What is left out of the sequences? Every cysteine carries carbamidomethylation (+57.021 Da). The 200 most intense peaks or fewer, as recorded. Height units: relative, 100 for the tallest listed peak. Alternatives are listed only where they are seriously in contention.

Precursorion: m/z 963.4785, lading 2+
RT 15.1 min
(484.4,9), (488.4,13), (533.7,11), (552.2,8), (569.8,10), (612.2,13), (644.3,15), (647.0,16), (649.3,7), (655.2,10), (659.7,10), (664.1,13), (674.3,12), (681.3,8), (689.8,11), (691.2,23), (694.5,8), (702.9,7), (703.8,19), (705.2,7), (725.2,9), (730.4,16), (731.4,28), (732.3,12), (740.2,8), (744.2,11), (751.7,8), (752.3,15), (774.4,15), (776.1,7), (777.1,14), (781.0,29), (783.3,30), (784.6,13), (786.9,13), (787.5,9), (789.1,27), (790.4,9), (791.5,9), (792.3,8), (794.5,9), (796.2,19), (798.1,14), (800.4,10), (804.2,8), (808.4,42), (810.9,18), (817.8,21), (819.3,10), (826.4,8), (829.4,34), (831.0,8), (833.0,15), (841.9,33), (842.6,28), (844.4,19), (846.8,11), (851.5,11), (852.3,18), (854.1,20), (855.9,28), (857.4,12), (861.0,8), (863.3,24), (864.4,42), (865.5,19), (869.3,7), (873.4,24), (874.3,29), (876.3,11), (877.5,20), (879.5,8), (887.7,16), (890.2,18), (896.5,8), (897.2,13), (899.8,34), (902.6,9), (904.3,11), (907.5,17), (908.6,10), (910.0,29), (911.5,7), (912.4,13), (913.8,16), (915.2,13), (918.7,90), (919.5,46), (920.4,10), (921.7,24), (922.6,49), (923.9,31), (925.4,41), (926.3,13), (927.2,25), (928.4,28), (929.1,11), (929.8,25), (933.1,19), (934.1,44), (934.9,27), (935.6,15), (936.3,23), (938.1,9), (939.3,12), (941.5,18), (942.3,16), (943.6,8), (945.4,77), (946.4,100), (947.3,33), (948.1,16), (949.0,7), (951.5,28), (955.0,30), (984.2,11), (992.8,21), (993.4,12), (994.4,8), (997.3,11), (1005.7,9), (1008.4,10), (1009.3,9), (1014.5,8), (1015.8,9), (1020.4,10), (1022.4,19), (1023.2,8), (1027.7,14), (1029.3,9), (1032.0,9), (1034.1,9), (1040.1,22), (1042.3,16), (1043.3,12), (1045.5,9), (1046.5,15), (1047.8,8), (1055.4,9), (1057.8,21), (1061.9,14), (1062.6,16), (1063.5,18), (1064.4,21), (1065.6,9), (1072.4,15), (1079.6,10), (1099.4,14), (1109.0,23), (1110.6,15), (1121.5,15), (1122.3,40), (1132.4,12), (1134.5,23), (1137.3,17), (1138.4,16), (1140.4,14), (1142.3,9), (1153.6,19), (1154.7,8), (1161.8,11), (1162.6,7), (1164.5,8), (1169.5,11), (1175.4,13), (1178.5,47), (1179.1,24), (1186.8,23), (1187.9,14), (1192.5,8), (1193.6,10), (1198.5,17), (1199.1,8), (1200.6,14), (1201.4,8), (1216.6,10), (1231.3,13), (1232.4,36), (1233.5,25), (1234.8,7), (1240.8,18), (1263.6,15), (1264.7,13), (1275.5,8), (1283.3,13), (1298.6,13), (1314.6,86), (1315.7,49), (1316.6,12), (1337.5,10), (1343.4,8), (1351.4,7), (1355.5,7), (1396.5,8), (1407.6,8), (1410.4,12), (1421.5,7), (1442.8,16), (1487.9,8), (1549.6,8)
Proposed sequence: LLQEKHDQAAESAQAMR - 90%
Molecular formula: C79H132N26O28S
Calculated monoisotopic mass: 1924.9425 Da
Mass error: -0.0 ppm
Intensity explained: 13%
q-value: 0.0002
Source protein: Golgb1 protein (Golgb1, B2RWW2)
Neutral mass: 1924.942 Da
Residues the ladder does not order: L1-E4, H6-D7, S12-A13, A15-R17
Labelled peaks:
612.2  b5
731.4  b6-H2O
792.3  y7
863.3  y8
864.4  b7
865.5  b7 isotope
934.1  y9
1045.5  b9-H2O or y10-NH3
1062.6  y10
1063.5  b9
1134.5  b10
1263.6  b11
1264.7  b11 isotope
1314.6  y12
1315.7  y12 isotope
1421.5  b13
1442.8  y13
1549.6  b14

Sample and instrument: Taxon: Mus musculus. Enzyme used for proteolysis: trypsin. The instrument in this experiment was Orbitrap Fusion ETD. MS2 resolution: low (0.5 m/z tolerance).